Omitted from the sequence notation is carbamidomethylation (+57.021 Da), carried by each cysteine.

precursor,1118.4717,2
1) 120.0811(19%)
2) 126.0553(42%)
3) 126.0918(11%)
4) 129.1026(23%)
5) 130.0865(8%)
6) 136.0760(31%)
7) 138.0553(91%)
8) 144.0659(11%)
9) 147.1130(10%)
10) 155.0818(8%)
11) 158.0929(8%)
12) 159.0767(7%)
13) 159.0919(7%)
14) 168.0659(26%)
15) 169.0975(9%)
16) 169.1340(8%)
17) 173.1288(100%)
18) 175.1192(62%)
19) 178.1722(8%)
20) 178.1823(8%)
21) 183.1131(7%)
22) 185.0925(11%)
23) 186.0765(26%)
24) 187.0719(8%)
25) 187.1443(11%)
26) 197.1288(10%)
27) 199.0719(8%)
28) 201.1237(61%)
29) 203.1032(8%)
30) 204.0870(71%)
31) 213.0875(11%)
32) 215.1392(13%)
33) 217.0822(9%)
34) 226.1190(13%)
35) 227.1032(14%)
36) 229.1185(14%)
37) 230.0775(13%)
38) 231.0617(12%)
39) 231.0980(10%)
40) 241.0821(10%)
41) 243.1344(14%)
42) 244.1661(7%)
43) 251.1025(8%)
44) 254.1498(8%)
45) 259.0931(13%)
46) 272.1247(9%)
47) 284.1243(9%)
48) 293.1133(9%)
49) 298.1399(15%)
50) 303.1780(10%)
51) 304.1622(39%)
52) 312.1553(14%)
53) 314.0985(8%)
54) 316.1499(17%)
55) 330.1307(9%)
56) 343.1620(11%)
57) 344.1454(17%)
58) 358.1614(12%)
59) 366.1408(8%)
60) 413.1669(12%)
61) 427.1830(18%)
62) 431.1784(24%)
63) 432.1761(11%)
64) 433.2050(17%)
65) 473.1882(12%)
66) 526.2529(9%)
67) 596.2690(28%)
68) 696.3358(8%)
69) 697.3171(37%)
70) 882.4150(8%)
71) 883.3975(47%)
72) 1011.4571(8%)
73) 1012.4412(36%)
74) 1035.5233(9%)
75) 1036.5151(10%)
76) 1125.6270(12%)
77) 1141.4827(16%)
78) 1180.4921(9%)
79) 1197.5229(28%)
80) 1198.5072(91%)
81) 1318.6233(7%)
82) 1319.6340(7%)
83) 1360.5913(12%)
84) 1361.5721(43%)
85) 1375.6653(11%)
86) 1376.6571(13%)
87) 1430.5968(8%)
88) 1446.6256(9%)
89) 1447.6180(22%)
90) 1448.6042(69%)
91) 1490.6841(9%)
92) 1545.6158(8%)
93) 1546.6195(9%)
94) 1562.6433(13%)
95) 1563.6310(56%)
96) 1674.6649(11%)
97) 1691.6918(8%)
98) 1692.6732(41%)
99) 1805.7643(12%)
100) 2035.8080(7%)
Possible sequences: {"TTNDLEDSYGQEWTYEQ(deam)R": "98%"}
Chemical formula: C95H134N24O39; Monoisotopic mass: 2234.9240 Da; Precursor error: +2.2 ppm; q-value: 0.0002; Taxon: Mus musculus
Peak identities: 136.08 imm. Y; 158.09 y1-NH3; 159.09 imm. W; 175.12 y1; 185.09 b2-H2O; 203.10 b2; 304.16 y2; 343.16 internal NDL; 358.16 internal DLE; 432.18 b4; 433.21 y3; 473.19 internal DLED; 596.27 y4; 697.32 y5; 883.40 y6; 1012.44 y7; 1180.49 y9-NH3; 1197.52 y9; 1360.59 y10; 1430.60 y11-NH3; 1447.62 y11; 1545.62 y12-NH3; 1546.62 y12-NH3 M+1; 1562.64 y12; 1674.66 y13-NH3; 1691.69 y13

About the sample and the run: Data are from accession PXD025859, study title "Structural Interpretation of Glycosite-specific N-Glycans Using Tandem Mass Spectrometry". Sample conditions: organism: Mus musculus; material: brain; treatment: sialidase. Proteins were subjected to digestion with trypsin. Fragment spectra were generated by HCD and measured on Orbitrap Fusion Lumos.